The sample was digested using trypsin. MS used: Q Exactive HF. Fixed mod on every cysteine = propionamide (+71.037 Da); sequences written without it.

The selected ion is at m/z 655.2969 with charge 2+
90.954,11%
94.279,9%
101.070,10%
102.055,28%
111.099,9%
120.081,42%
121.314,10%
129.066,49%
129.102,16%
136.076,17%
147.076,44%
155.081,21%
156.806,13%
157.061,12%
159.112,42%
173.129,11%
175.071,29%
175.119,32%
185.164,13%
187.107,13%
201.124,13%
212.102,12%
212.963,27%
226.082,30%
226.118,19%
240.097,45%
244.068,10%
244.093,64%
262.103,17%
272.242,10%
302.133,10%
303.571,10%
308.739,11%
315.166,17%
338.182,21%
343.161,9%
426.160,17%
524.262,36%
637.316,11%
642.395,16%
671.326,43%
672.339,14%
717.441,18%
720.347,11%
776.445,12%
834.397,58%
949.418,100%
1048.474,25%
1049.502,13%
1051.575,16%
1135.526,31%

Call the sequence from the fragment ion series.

The precursor has m/z 655.2969 and charge 2+, which gives a neutral mass of 1308.579 Da.

y ladder (C-terminus first), start = water + proton (19.018):
y1 175.119: +156.101 = R
y2 338.182: +163.063 = Y
y3 524.262: +186.080 = W
y4 671.326: +147.064 = F
y5 834.397: +163.071 = Y
y6 949.418: +115.021 = D
y7 1048.474: +99.056 = V
y8 1135.526: +87.052 = S
Whole peptide (MH+) minus the last y ion: 174.06 = a gap consistent with C(+71.04), or S + S

From a start of one proton (1.007), the b ions read from the N-terminal end:
b(n) 175.071: +174.064 = a gap consistent with C(+71.04), or S + S
b(n) 262.103: +87.032 = S

These steps get as far as [174.064 Da]SVDYFWYR, leaving the gaps open.

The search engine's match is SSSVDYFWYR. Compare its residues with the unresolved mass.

SS accounts for the 174.064 gap (calc. 174.064).
Whole peptide: calculated 1308.578 Da, measured 1308.579.

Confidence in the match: 0.99
Explained peaks: 120.081 is immonium F, 136.076 is immonium Y, 147.076 is a2, 157.061 is b2-H2O, 159.112 is int SV-CO, 175.071 is b2, 175.119 is y1, 187.107 is int SV, 244.093 is b3-H2O, 262.103 is b3, 302.133 is int SVD, 338.182 is y2, 343.161 is b4-H2O, 524.262 is y3, 671.326 is y4, 834.397 is y5, 949.418 is y6, 1048.474 is y7, 1135.526 is y8